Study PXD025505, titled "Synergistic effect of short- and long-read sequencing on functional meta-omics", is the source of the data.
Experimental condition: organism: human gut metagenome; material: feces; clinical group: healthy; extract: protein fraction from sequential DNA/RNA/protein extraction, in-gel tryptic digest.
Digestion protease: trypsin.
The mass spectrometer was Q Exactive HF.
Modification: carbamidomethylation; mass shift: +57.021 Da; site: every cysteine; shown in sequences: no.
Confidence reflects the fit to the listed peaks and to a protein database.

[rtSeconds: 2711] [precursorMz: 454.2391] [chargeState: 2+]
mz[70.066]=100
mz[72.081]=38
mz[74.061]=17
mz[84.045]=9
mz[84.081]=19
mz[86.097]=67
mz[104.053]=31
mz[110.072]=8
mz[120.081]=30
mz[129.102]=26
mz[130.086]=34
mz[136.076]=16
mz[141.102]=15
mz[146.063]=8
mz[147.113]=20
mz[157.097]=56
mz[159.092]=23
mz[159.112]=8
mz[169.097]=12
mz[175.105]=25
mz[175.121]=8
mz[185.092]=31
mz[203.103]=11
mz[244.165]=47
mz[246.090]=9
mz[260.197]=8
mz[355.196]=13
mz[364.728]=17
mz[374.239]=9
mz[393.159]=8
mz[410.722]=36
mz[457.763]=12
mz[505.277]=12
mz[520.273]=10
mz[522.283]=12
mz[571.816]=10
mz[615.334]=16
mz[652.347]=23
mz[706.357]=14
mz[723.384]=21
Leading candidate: SPAFMNIK
P(correct): 99%
Runners-up: none found
Modifications: none | Theoretical neutral mass: 906.4633 Da | Matched intensity: 66% | Cleavages seen: 7 of 7 | Order not fixed by the main ion series: none
Peak labels: 70.07 -> immonium P, 84.08 -> immonium K-NH3, 86.10 -> immonium L/I, 104.05 -> immonium M, 120.08 -> immonium F, 129.10 -> y1-H2O, 130.09 -> y1-NH3, 141.10 -> internal PA-CO, 147.11 -> y1, 157.10 -> a2, 169.10 -> internal PA, 185.09 -> b2, 246.09 -> internal MN, 260.20 -> y2, 374.24 -> y3, 393.16 -> internal FMN, 410.72 -> y7++, 505.28 -> y4, 652.35 -> y5, 706.36 -> y6-NH3, 723.38 -> y6